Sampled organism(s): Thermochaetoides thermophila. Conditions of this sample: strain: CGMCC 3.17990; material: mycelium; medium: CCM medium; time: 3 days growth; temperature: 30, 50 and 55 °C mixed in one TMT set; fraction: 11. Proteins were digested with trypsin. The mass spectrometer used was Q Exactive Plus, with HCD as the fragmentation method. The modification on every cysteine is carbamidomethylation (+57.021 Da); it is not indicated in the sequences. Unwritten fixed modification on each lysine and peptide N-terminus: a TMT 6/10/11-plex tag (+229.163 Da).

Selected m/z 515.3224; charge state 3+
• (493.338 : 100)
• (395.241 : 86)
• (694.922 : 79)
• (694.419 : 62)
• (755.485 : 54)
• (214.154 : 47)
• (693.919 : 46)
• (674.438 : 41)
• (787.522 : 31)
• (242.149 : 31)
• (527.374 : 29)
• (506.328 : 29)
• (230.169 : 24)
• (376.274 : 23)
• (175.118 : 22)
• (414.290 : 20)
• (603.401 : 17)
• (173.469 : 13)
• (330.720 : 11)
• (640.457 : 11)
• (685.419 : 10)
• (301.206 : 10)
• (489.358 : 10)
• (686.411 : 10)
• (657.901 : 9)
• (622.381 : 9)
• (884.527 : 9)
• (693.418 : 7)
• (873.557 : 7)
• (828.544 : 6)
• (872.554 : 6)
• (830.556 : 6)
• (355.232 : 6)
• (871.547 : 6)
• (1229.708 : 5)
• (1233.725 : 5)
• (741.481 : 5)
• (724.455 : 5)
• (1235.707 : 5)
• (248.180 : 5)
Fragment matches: y1 175.118, tag ion 230.169, b1 301.206, y3++ 330.720, y4++ 395.241, b2 414.290, b3 527.374, y8++ 622.381, b4 640.457, b8++ 685.419, b5 755.485, b6 884.527
Best match: ALLLDEQKR
Assignment confidence: 99%
Molecular formula: C63[13C]8H124N16[15N]2O19
Calculated monoisotopic mass: 1542.9499 Da
Precursor mass error: -2.9 ppm
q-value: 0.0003
Protein match: Small ribosomal subunit protein mS35 mitochondrial conserved domain-containing protein (CTHT_0045060, G0S998)
Neutral mass: 1542.945 Da
Residues the ladder does not order: Q7-K8